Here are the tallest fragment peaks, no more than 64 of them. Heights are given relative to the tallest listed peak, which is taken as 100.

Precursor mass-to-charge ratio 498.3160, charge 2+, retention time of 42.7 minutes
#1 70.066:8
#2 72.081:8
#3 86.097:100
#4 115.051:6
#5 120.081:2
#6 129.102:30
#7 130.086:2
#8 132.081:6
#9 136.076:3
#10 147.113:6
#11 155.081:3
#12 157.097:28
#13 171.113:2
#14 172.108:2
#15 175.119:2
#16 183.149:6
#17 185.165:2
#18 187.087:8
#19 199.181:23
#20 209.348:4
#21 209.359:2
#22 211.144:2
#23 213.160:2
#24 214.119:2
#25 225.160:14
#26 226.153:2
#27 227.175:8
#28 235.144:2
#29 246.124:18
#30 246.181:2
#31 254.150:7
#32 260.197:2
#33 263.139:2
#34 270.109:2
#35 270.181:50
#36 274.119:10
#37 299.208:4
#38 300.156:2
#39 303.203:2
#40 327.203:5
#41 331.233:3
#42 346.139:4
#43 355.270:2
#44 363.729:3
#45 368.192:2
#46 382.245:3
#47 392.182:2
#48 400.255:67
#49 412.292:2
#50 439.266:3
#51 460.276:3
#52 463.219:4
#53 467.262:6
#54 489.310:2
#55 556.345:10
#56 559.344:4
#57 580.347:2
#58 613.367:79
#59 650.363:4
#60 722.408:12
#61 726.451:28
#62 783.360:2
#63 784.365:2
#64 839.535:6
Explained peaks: 147.113 = y1 +K, 246.181 = y2 +V, 303.203 = y3 +G, 400.255 = y4 +P, 556.345 = y6 +GV, 613.367 = y7 +G, 726.451 = y8 +L, 363.729 = y8++, 839.535 = y9 +L, 157.097 = b2 +GV, 270.181 = b3 +L, 130.086 = y1-NH3, 382.245 = y4-H2O, 129.102 = a2, 489.310 = precursor-H2O++, 115.051 = internal GG, 155.081 = internal PG, 171.113 = internal LG, 185.165 = internal VL-CO, 199.181 = internal LL-CO, 213.160 = internal VL, 214.119 = internal GGV, 227.175 = internal LL, 254.150 = internal GVP, 327.203 = internal LGGV, 70.066 = immonium P, 72.081 = immonium V, 86.097 = immonium L/I
Candidate: GVLLGGVPGVK [firm, 99%]
Modified residues: none
Formula: C46H82N12O12
Calculated monoisotopic mass: 994.6175 Da
Share of listed intensity explained: 77%
Bonds covered: 8 of 10
Protein: Alanine dehydrogenase (sll1682, P72775)
Residues: 156-166
Species: Synechocystis sp.
Order not fixed by the main ion series: G1-V2, G6-V7

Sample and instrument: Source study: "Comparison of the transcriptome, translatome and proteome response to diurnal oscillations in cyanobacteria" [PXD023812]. Derived from Synechocystis sp. PCC 6803 substr. GT-I. enzyme=trypsin. For these measurements the instrument was Q Exactive HF and fragmentation was done by HCD.